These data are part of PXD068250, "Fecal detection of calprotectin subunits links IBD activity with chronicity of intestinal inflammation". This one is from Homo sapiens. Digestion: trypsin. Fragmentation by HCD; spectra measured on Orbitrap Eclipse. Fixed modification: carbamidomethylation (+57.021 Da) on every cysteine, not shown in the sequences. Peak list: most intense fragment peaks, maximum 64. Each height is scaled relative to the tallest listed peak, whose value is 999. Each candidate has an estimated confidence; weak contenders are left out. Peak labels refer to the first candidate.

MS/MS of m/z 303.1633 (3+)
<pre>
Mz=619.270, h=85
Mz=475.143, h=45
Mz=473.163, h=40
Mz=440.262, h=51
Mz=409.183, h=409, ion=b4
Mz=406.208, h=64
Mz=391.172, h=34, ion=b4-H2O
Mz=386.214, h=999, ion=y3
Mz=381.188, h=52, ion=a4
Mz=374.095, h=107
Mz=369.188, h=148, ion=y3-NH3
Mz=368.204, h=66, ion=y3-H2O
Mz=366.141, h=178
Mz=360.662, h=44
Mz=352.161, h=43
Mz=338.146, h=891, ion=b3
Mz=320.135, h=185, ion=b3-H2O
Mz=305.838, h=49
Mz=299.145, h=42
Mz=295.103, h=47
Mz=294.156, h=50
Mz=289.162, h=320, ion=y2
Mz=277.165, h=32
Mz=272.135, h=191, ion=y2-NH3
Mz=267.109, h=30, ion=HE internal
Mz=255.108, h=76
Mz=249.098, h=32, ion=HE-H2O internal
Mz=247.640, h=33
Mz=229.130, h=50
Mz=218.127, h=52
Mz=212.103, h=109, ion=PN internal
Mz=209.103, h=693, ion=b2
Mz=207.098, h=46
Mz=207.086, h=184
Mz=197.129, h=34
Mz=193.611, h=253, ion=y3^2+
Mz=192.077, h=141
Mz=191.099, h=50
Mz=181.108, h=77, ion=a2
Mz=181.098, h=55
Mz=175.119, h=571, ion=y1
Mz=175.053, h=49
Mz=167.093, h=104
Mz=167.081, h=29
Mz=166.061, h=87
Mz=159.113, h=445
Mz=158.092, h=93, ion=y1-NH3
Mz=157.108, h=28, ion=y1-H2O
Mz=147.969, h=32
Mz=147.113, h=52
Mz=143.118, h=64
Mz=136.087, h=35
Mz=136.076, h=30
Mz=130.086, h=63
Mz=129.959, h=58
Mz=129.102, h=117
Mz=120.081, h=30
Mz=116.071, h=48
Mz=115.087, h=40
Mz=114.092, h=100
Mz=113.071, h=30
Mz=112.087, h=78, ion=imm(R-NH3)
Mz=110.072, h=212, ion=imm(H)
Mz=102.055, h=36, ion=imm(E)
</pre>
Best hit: AHEALPNR
Posterior probability: 99%
Mods: none
Molecular formula: C38H62N14O12
Calculated mass: 906.4672 Da
Matched intensity: 65%
Bonds covered: 6 of 7
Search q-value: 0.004
Measured neutral mass: 906.468 Da
Cleavage: one end was not made by the enzyme